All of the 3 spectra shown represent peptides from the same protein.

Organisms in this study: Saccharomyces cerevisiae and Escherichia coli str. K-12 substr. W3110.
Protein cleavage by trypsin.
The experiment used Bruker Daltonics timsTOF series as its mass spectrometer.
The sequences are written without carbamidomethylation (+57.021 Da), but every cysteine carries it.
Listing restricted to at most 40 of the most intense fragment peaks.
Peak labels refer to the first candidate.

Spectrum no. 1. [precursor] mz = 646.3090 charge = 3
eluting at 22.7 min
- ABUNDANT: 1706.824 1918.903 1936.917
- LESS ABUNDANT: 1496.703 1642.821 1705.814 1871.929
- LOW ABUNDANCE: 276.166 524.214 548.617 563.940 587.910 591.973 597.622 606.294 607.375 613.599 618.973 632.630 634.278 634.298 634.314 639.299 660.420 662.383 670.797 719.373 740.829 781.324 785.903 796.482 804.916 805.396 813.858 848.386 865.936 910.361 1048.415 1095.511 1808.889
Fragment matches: 276.17 y2 +TR, 634.28 y5 +DNE, 781.32 y6 +M(ox), 910.36 y7 +E, 524.21 y8^2+ +H, 670.80 y11^2+ +PPV, 1496.70 y12 +R, 805.40 y13^2+ +L, 1706.82 y14 +P, 1936.92 precursor, 660.42 internal PLRPPV
Top hit: ETPLRPPVHEM(ox)DNETR (99%)

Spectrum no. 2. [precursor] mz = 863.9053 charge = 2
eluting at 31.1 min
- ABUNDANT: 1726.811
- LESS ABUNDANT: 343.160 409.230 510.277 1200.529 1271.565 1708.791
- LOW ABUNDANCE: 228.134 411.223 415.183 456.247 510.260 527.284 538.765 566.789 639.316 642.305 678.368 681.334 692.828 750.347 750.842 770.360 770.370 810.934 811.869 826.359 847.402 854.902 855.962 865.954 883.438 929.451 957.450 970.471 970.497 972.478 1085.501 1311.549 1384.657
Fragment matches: 409.23 y3 +PHR, 510.28 y4 +T, 639.32 y5 +E, 770.36 y6 +M, 883.44 y7 +L, 970.47 y8 +S, 1085.50 y9 +D, 1200.53 y10 +D, 1271.57 y11 +A, 1384.66 y12 +L, 692.83 y12^2+, 750.35 y13^2+ +D, 228.13 b2 +NL, 343.16 b3 +D, 456.25 b4 +L, 527.28 b5 +A, 642.31 b6 +D, 957.45 b9 +DSL, 826.36 b8-H2O, 929.45 a9, 854.90 precursor-H2O^2+, 1726.81 precursor, 415.18 internal DLAD, 750.84 y13^2+ isotope
Top hit: NLDLADDSLMETPHR (99%)

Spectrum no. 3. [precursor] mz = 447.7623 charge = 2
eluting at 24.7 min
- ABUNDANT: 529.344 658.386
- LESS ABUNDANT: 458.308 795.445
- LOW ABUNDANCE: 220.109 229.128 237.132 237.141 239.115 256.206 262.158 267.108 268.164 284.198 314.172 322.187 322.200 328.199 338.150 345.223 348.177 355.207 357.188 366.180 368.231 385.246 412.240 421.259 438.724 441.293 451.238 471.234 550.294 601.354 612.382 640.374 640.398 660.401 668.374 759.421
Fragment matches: 345.22 y3 +VAR, 458.31 y4 +L, 529.34 y5 +A, 658.39 y6 +E, 795.45 y7 +H, 237.13 b2 +VH, 366.18 b3 +E, 550.29 b5 +AL, 229.13 y2-NH3, 328.20 y3-NH3, 640.37 y6-H2O, 239.12 internal HE-CO, 267.11 internal HE, 284.20 internal ALV, 314.17 internal EAL
Top hit: VHEALVAR (99%)

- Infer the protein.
  GTP cyclohydrolase 1 (folE, P0A6T7, Escherichia coli).

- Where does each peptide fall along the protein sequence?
  VHEALVAR (11-18), ETPLRPPVHEMDNETR (21-36), NLDLADDSLMETPHR (52-66).

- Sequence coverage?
  Of 222 residues, they cover 39 (18%).